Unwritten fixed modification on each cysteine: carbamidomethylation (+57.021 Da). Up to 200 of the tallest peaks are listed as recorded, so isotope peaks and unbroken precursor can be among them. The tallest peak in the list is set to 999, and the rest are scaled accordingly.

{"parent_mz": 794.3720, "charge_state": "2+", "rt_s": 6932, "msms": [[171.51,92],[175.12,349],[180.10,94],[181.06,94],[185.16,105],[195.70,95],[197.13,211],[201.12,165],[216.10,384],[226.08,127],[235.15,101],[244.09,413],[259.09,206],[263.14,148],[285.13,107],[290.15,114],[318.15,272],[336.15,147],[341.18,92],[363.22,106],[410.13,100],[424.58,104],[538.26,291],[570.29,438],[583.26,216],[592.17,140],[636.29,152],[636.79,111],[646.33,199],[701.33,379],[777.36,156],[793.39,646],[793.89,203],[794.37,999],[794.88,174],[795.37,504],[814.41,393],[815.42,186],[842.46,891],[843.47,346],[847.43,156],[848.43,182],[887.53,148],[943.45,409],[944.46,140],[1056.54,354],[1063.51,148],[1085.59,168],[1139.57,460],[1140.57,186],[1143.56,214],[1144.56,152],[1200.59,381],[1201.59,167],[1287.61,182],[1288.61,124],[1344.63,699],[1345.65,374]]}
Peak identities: y1 = 175.12, internal-SL = 201.12, a2 = 216.10, b2-H2O = 226.08, b2 = 244.09, y2 = 290.15, y4 = 538.26, y5 = 701.33, precursor++ = 794.37, y6 = 814.41, y6 M+1 = 815.42, y7 = 943.45, y7 M+1 = 944.46, y8 = 1056.54, y9 = 1143.56, y9 M+1 = 1144.56, y10 = 1200.59, y10 M+1 = 1201.59, y11 = 1287.61, y11 M+1 = 1288.61, y12 = 1344.63, y12 M+1 = 1345.65
Sequence: NEGSGSLELYFTDR, probable, 90%
Theoretical neutral mass: 1586.7213 Da
Precursor mass error: +5.1 ppm
Explained intensity: 48%
Bond coverage: 11 of 13
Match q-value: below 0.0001
Source protein: Glutamate racemase (murI, O66662)
Position in protein: 214-227
Taxon: Aquifex aeolicus

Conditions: Organism of origin: Aquifex aeolicus. Sample details: strain: VF5; material: cells; medium: SME mineral medium with thiosulfate under H2/CO2; time: late exponential phase; extract: total protein extract (5% SDS), S-Trap digestion. Digestion protease: trypsin. Fragment spectra were generated by HCD and measured on Q Exactive.